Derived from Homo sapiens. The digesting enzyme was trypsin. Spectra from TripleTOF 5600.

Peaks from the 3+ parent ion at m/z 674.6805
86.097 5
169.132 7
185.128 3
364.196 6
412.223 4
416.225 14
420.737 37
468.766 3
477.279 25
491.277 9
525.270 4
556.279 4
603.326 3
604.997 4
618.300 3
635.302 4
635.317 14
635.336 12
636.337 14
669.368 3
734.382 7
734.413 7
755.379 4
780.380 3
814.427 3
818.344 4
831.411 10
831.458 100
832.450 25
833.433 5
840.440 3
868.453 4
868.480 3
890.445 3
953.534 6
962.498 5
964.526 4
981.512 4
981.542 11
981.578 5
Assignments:
86.10: imm. L/I
755.38: b6
832.45: y13++
868.45: b7
964.53: b8-NH3
981.54: b8
Best match: ETQWPLLLPYSNYRNK (60%); or GMQIRYNVSQLEEWLR (5%)
Different peptides fit this precursor.